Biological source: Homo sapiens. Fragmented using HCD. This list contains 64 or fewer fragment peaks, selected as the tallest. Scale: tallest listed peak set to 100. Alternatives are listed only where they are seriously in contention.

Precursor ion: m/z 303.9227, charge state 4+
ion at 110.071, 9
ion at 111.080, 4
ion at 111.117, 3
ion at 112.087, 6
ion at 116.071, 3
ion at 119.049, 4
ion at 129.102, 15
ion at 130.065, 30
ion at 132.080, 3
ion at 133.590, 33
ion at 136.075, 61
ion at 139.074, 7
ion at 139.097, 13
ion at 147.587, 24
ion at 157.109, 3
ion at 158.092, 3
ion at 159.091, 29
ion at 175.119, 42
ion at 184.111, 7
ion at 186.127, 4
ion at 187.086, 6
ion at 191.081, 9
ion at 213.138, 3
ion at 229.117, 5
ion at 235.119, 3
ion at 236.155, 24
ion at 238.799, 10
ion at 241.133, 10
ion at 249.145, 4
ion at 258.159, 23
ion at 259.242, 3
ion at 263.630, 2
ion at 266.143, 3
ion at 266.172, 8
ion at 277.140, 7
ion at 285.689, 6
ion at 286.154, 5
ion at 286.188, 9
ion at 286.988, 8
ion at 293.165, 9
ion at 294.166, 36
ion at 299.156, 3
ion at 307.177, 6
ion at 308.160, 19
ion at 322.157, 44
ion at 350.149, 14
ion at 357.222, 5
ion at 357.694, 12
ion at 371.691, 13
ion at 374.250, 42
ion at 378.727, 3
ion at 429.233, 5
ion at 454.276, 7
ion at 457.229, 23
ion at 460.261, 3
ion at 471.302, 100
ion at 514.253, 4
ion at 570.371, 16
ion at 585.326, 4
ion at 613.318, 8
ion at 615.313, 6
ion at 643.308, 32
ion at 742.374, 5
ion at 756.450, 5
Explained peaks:
175.12 → y(1)
374.25 → y(3)
471.30 → y(4)
236.16 → y(4)(2+)
570.37 → y(5)
285.69 → y(5)(2+)
756.45 → y(6)
378.73 → y(6)(2+)
460.26 → y(7)(2+)
307.18 → y(7)(3+)
294.17 → b(2)
147.59 → b(2)(2+)
457.23 → b(3)
229.12 → b(3)(2+)
643.31 → b(4)
322.16 → b(4)(2+)
742.37 → b(5)
371.69 → b(5)(2+)
157.11 → y(1)-18
158.09 → y(1)-17
286.19 → y(2)-17
357.22 → y(3)-17
454.28 → y(4)-17
277.14 → b(2)-17
139.07 → b(2)-17(2+)
266.17 → a(2)
429.23 → a(3)
615.31 → a(4)
258.16 → WV-28 internal
286.15 → WV internal
350.15 → YW internal
110.07 → H immonium
112.09 → R-17 immonium
136.08 → Y immonium
159.09 → W immonium
Top candidate: RHYWVPAKR (0.99)
PTMs: none
Elemental formula: C57H85N19O11
Calculated monoisotopic mass: 1211.6676 Da
Error: -4.9 ppm
Matched intensity: 73%
Cleavages seen: 6 of 8
Protein match: Acyl-coenzyme A thioesterase 8 (ACOT8, O14734)
Taxon: Homo sapiens
Observed mass: 1211.662 Da